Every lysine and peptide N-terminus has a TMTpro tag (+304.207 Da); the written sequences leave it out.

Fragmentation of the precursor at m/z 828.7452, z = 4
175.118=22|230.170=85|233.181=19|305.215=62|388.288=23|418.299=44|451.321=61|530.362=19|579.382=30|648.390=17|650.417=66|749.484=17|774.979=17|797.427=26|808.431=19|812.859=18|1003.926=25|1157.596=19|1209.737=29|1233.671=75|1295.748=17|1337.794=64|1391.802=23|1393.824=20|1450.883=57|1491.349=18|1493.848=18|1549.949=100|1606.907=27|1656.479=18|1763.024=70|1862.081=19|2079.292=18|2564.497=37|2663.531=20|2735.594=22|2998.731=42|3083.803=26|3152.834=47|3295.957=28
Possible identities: {"LTEKEQIVPKPEEEVAQK": "99%"}
Precursor error: +0.7 ppm | Backbone bonds with an ion: 11 of 17 | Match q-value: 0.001
Ions assigned:
mz,ion
305.215,intact tag
418.299,b1
451.321,y1
530.362,int(PK)
579.382,y2
648.390,b3
650.417,y3
749.484,y4
1209.737,b5
1233.671,y8
1337.794,b6
1450.883,b7
1549.949,b8
1656.479,precursor²⁺
1763.024,y10
1862.081,y11
2079.292,b10

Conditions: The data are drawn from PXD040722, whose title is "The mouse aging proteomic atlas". Taxon: Mus musculus. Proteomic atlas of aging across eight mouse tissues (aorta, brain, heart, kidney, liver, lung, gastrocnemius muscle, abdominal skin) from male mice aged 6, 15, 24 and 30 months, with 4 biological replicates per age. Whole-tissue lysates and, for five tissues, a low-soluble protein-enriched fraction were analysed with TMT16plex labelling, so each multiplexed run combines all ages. The peptides result from digestion with trypsin. Analysis was carried out on Orbitrap Fusion Lumos.